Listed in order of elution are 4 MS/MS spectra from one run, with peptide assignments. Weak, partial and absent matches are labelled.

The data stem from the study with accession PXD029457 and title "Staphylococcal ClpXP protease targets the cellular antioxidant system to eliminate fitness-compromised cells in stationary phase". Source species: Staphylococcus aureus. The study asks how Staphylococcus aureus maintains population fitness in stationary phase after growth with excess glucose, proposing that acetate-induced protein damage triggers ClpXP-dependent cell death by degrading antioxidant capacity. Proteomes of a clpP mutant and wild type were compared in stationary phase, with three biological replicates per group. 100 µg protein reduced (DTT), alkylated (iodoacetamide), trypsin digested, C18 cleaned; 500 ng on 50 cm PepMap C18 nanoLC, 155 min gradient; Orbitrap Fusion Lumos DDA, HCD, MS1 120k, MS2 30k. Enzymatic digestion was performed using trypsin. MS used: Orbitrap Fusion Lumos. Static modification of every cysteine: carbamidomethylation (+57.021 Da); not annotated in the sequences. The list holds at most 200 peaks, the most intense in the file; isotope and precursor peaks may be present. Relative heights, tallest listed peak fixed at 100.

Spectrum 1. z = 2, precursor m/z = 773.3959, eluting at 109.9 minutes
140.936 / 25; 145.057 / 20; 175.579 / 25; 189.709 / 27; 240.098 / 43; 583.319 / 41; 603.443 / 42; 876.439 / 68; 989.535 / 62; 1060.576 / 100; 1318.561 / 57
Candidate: EQEVAIMIDALADK
Reliability: low
Identified fragments: 240.098 -> b2-H2O | 876.439 -> y8 | 989.535 -> y9 | 1060.576 -> y10

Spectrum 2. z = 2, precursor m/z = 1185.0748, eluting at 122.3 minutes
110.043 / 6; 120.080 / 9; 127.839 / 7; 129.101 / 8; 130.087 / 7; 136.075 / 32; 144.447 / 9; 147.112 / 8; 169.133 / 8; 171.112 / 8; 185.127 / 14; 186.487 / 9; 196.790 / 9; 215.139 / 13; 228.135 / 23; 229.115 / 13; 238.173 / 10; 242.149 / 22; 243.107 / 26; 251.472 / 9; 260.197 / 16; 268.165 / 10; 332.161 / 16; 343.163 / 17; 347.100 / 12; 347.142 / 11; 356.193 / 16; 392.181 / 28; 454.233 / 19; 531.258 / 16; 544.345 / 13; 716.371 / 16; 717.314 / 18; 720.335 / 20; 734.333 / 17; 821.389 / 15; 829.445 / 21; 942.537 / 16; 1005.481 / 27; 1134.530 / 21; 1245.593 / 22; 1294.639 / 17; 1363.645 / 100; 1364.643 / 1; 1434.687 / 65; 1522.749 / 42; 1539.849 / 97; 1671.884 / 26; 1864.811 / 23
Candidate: IDYINDIFLQEGDITEDDIK
Reliability: fairly high
Identified fragments: 120.080 -> Imm-F | 129.101 -> y1-H2O | 130.087 -> y1-NH3 | 136.075 -> Imm-Y | 147.112 -> y1 | 229.115 -> b2 | 260.197 -> y2 | 343.163 -> internal-IND | 392.181 -> b3 | 717.314 -> b6-NH3 | 720.335 -> y6 | 734.333 -> b6 | 1005.481 -> y9 | 1134.530 -> y10 | 1522.749 -> y13

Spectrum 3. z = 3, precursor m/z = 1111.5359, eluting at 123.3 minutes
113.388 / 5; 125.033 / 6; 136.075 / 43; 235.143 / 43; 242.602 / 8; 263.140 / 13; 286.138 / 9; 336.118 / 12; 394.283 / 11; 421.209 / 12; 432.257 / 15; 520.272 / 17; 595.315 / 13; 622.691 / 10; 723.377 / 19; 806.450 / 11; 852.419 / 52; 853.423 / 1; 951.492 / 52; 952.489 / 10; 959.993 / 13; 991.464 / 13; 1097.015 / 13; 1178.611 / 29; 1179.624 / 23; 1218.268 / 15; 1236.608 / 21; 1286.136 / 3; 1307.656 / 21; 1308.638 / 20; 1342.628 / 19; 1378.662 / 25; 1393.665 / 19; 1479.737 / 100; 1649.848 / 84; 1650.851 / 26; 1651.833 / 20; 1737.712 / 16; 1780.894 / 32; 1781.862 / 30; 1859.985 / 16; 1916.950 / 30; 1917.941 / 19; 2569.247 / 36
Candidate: VYDGLTDVFNQYHMGITAENLVEQYGISR
Reliability: fairly high
Identified fragments: 136.075 -> Imm-Y | 235.143 -> a2 | 263.140 -> b2 | 286.138 -> internal-DGL | 336.118 -> internal-YDG | 421.209 -> internal-YGIS | 432.257 -> y4 | 595.315 -> y5 | 723.377 -> y6 | 852.419 -> y7 | 853.423 -> y7 13C | 951.492 -> y8 | 952.489 -> y8 13C | 1178.611 -> y10 | 1179.624 -> y10 13C | 1307.656 -> y11 | 1342.628 -> y23^2+ | 1479.737 -> y13 | 1649.848 -> y15 | 1650.851 -> y15 13C | 1780.894 -> y16 | 2569.247 -> y22

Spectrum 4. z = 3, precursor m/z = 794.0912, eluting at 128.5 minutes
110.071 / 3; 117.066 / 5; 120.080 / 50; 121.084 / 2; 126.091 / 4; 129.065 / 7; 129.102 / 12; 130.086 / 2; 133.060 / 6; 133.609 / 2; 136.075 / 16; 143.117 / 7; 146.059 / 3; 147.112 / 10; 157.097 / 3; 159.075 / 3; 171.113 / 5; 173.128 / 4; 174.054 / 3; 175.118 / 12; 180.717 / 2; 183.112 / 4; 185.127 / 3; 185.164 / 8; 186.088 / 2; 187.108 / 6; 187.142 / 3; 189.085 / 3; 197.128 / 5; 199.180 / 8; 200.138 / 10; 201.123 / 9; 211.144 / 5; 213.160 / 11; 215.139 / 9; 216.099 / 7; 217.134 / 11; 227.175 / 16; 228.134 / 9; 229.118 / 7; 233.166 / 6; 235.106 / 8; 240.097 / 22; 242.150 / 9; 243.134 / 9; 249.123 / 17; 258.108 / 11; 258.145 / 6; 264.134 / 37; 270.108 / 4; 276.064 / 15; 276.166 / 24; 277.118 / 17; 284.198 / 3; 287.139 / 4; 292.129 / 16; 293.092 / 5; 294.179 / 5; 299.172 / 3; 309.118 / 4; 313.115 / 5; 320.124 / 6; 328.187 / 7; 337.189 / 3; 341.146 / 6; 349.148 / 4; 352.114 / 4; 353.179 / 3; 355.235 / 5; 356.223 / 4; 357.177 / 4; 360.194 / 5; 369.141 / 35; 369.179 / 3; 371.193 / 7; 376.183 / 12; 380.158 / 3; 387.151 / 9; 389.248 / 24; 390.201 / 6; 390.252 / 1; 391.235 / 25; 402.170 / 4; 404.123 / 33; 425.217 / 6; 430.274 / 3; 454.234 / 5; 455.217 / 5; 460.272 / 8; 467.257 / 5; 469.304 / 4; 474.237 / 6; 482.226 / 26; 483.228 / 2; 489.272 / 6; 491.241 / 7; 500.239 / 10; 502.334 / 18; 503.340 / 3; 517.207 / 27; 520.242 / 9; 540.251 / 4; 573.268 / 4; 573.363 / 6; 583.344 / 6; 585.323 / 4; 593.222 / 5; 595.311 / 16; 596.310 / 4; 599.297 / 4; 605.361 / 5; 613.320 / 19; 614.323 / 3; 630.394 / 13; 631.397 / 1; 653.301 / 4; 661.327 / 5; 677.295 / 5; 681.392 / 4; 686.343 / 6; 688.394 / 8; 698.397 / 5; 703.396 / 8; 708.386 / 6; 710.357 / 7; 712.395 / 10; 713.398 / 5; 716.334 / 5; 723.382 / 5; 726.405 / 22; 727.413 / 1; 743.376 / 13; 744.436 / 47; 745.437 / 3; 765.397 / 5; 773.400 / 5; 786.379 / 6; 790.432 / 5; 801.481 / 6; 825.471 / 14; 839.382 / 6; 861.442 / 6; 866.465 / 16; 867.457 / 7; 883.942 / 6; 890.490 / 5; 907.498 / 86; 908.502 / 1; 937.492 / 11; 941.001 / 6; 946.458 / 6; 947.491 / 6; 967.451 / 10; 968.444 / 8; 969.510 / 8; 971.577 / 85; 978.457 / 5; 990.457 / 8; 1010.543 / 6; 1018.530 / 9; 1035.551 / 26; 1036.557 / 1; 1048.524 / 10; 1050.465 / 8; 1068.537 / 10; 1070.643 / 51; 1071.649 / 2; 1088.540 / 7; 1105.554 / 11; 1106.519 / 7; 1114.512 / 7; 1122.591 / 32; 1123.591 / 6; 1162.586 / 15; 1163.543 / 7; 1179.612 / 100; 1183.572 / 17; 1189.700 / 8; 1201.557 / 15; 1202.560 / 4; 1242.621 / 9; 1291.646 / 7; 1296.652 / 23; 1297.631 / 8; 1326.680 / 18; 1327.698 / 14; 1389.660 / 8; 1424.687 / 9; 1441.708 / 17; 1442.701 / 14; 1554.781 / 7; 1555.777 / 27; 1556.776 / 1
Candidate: EQELILVLDFGSQYNQLITR selected as M+1
Reliability: high
Identified fragments: 120.080 -> Imm-F | 121.084 -> Imm-F 13C | 136.075 -> Imm-Y | 175.118 -> y1 | 185.164 -> internal-LV-CO | 187.142 -> internal-IT-CO | 197.128 -> internal-IT-H2O | 199.180 -> internal-LI-CO | 201.123 -> internal-LD-CO | 213.160 -> internal-LV | 215.139 -> internal-IT | 216.099 -> internal-SQ | 227.175 -> internal-LI | 229.118 -> internal-LD | 240.097 -> b2-H2O | 242.150 -> internal-QL | 243.134 -> internal-EL | 258.108 -> b2 | 264.134 -> internal-QY-CO | 276.166 -> y2 | 292.129 -> internal-QY | 320.124 -> internal-DFG | 328.187 -> internal-VLD | 353.179 -> internal-QEL-H2O | 355.235 -> internal-QLI | 369.141 -> b3-H2O | 371.193 -> internal-QEL | 387.151 -> b3 | 389.248 -> y3 | 390.252 -> y3 13C | 469.304 -> internal-ELIL | 482.226 -> b4-H2O | 483.228 -> b4-H2O 13C | 500.239 -> b4 | 502.334 -> y4 | 503.340 -> y4 13C | 585.323 -> a5 | 595.311 -> b5-H2O | 596.310 -> b5-H2O 13C | 613.320 -> b5 | 614.323 -> b5 13C | 630.394 -> y5 | 631.397 -> y5 13C | 708.386 -> b6-H2O | 726.405 -> b6 | 727.413 -> b6 13C | 744.436 -> y6 | 745.437 -> y6 13C | 825.471 -> b7 | 907.498 -> y7 | 908.502 -> y7 13C | 1018.530 -> y8-NH3 | 1035.551 -> y8 | 1036.557 -> y8 13C | 1105.554 -> y9-NH3 | 1122.591 -> y9 | 1123.591 -> y9 13C | 1162.586 -> y10-NH3 | 1179.612 -> y10 | 1326.680 -> y11 | 1424.687 -> y12-NH3 | 1441.708 -> y12 | 1442.701 -> y12 13C | 1554.781 -> y13 | 1555.777 -> y13 13C | 1556.776 -> y13 13C2